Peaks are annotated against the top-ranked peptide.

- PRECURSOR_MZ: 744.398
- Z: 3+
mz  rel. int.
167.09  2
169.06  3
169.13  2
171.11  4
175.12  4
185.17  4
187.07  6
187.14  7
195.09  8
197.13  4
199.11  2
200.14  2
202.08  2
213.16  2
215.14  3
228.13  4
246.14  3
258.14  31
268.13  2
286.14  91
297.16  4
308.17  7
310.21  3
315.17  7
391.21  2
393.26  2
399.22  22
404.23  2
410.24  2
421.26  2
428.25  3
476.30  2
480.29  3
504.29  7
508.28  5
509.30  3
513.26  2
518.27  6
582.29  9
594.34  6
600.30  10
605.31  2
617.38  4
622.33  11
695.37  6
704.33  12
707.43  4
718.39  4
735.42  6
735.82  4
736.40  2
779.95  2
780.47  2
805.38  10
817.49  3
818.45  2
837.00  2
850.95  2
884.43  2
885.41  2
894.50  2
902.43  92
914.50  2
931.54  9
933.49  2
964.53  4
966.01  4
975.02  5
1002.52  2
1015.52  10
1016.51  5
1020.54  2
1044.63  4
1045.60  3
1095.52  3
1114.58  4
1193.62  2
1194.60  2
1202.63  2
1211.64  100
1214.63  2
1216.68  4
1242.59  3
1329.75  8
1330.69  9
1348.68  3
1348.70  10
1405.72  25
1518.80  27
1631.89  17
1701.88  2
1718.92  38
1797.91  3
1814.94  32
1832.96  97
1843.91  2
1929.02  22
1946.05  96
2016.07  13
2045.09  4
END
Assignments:
175.12  y1 +R
404.23  y4 +GAT
518.27  y5 +N
704.33  y7 +GE
805.38  y8 +T
902.43  y9 +P
1015.52  y10 +L
1114.58  y11 +V
1211.64  y12 +P
1348.70  y13 +H
1405.72  y14 +G
1518.80  y15 +I
1631.89  y16 +L
1718.92  y17 +S
1832.96  y18 +N
1946.05  y19 +L
187.07  b2 +(+27.99)-SA
286.14  b3 +V
399.22  b4 +L
513.26  b5 +N
600.30  b6 +S
1020.54  b10
1216.68  b12 +PV
1329.75  b13 +L
884.43  y9-H2O
885.41  y9-NH3
1193.62  y12-H2O
1194.60  y12-NH3
1330.69  y13-H2O
1701.88  y17-NH3
850.95  y17-H2O^2
1814.94  y18-H2O
1929.02  y19-NH3
169.06  b2-H2O
268.13  b3-H2O
582.29  b6-H2O
695.37  b7-H2O
258.14  a3
167.09  internal GH-CO
169.13  internal PV-CO
171.11  internal AV
185.17  internal VL-CO
195.09  internal GH
197.13  internal PV
199.11  internal PT
200.14  internal LN-CO
202.08  internal NS
213.16  internal VL
228.13  internal LN
297.16  internal LNS-H2O
308.17  internal IGH
310.21  internal PVL
315.17  internal LNS
391.21  internal GHPV
421.26  internal LIGH
428.25  internal LNSL
Possible peptides: {"(+27.99)-SAVLNSLIGHPVLPTGENGATR": "75%", "S(+27.99)AVLNSLIGHPVLPTGENGATR": "15%"}
Positional isomers that this scan does not fully resolve.
Measured neutral mass: 2230.172 Da

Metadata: The analysed material came from Arabidopsis thaliana. Conditions of this sample: strain: Col-0; material: root; treatment: biotin 150 µM, 1 h; extract: streptavidin pull-down of biotinylated proteins. The protease used was trypsin. Tandem mass spectra were obtained on Q Exactive HF. The peak lists were processed by MaxQuant, which moves fragments of known charge to their 1+ m/z.